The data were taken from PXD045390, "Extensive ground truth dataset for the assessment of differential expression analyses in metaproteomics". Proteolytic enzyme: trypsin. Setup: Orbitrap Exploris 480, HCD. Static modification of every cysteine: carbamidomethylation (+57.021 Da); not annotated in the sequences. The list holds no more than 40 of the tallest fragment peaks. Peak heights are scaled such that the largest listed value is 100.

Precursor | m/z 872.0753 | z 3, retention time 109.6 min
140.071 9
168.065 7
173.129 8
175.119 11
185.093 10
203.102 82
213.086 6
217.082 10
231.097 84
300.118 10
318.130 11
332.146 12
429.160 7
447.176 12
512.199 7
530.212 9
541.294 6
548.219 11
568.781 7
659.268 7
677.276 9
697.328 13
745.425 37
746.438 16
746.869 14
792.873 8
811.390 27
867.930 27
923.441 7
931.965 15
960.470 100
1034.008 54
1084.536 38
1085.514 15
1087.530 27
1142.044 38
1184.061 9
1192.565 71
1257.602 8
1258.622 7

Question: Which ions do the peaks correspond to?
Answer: 175.119 is y1; 203.102 is a2; 213.086 is b2-H2O; 217.082 is internal-TD; 231.097 is b2; 300.118 is internal-TDT-H2O; 318.130 is internal-TDT; 332.146 is b3; 429.160 is b4-H2O; 447.176 is b4; 530.212 is b5-H2O; 548.219 is b5; 568.781 is y9^2; 677.276 is b6-H2O; 697.328 is y12^2; 746.869 is y13^2; 811.390 is y14^2; 867.930 is y15^2; 923.441 is y16-NH3^2; 931.965 is y16^2; 960.470 is y17^2; 1034.008 is y18^2; 1084.536 is y19^2; 1142.044 is y20^2; 1184.061 is y21-NH3^2; 1192.565 is y21^2

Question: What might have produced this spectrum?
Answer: TETDTFGQIEVAADRYWGAQAER
Match probability: 0.99

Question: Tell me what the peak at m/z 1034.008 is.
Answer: It is y18^2 at m/z 1034.008: the last 18 residues (FGQIEVAADRYWGAQAER), charge 2+.